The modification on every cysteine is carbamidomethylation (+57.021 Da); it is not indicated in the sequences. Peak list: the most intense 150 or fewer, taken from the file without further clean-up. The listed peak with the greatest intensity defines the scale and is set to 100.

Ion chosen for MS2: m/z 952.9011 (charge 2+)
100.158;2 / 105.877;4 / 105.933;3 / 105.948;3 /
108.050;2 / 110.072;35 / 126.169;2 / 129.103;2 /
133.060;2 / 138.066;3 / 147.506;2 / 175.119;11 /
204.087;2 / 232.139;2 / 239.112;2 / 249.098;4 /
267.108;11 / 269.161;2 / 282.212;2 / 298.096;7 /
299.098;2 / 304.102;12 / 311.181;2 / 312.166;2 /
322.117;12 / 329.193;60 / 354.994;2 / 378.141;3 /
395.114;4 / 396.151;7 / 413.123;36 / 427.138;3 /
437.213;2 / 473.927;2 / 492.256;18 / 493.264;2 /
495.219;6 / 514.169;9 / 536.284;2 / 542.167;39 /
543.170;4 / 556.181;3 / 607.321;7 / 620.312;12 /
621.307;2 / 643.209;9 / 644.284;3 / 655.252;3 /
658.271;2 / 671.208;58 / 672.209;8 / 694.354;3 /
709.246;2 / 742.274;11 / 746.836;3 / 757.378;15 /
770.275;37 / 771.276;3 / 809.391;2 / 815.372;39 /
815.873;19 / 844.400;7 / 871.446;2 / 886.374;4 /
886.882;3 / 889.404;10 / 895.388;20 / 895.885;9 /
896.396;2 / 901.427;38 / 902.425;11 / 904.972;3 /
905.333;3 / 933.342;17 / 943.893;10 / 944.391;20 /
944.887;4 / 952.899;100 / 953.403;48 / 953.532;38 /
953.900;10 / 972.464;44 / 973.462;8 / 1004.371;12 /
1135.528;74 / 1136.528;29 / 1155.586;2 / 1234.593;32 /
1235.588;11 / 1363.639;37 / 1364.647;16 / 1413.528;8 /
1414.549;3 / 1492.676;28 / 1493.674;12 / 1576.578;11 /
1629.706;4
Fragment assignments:
  175.119 y1
  232.139 y2
  329.193 y3
  492.256 y4
  620.312 y5
  757.378 y6
  844.400 y7
  901.427 y8
  972.464 y9
  1135.528 y10
  1234.593 y11
  1363.639 y12
  1492.676 y13
  746.836 y13 2+
  815.372 y14 2+
  895.388 y15 2+
  413.123 b3
  542.167 b4
  671.208 b5
  770.275 b6
  933.342 b7
  1004.371 b8
  311.181 y3-H2O
  312.166 y3-NH3
  886.374 y15-H2O 2+
  395.114 b3-H2O
  514.169 a4
  643.209 a5
  943.893 prec-H2O 2+
  944.391 prec-NH3 2+
  952.899 prec 2+
  239.112 internal HE-CO
  249.098 internal HE-H2O
  267.108 internal HE
  298.096 internal CH
  378.141 internal HEE-H2O
  396.151 internal HEE
  427.138 internal CHE
  495.219 internal HEEV
  556.181 internal CHEE
  110.072 imm. H
  299.098 internal CH 13C
  493.264 y4 13C
  543.170 b4 13C
  672.209 b5 13C
  771.276 b6 13C
  815.873 y14 2+ 13C
  886.882 y15-H2O 2+ 13C
  895.885 y15 2+ 13C
  902.425 y8 13C
  944.887 prec-NH3 2+ 13C
  953.403 prec 2+ 13C
  953.900 prec 2+ 13C2
  973.462 y9 13C
  1136.528 y10 13C
  1235.588 y11 13C
  1364.647 y12 13C
  1493.674 y13 13C
Best candidate: DCHEEVYAGSHQYPGR [almost certain, 99%]
Modifications: only the fixed ones
Calculated mass: 1903.7908 Da
Error: -1.6 ppm
Explained intensity: 86%
Backbone bonds with an ion: 15 of 15
Protein: Golgi resident protein GCP60 (ACBD3, Q9H3P7)
Residues whose order the peaks leave open: none

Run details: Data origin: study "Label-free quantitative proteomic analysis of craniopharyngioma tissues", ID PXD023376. The sample was prepared from Homo sapiens. Label-free proteomic comparison of the two craniopharyngioma subtypes, adamantinomatous (ACP) and papillary (PCP), using frozen tumor tissue. Six ACP and six PCP tumors were each analysed by single-run LC-MS/MS to find subtype-associated protein changes. Sample conditions: material: tumor tissue; clinical group: adamantinomatous craniopharyngioma. The peptides result from digestion with trypsin. The fragmentation method was HCD, and the measurements were made on Q Exactive Plus.